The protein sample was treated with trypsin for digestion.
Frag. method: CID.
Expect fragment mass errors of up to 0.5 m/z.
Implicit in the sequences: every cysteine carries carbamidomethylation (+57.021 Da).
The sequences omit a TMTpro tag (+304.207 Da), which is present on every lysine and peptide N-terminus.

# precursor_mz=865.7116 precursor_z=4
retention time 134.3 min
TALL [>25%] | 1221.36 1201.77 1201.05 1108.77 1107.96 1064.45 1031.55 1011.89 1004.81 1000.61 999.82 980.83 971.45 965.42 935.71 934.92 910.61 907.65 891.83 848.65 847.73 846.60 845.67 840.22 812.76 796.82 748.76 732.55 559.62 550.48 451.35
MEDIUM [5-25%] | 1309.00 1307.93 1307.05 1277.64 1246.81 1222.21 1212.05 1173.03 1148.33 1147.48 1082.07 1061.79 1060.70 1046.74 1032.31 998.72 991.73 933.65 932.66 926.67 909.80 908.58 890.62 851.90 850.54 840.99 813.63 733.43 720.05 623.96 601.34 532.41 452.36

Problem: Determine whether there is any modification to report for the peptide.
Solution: No modification to report.

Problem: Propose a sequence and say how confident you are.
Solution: GGLSLLSQGESEESSAQGSALFLGGNEVK (very high)

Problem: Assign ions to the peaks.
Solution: 451.35 is y1, 550.48 is y2, 850.54 is y5, 907.65 is y6, 720.05 is y11^2, 748.76 is y12^2, 812.76 is y13^2, 891.83 is y15^2, 934.92 is y16^2, 999.82 is y17^2, 1064.45 is y18^2, 1107.96 is y19^2, 1201.05 is y21^2, 532.41 is b3, 732.55 is b5, 845.67 is b6, 932.66 is b7, 1060.70 is b8, 1246.81 is b10, 840.22 is b14^2, 1011.89 is b18^2, 1147.48 is b21^2, 1277.64 is b23^2, 890.62 is y6-NH3, 452.36 is y1 iso1, 733.43 is b5 iso1, 846.60 is b6 iso1, 908.58 is y6 iso1, 1061.79 is b8 iso1

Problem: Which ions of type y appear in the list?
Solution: y1, y2, y5, y6, y11, y12, y13, y15, y16, y17, y18, y19 and y21.

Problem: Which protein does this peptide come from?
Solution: Erythroid differentiation-related factor 1 (EDRF1, Q3B7T1), residues 20 to 48.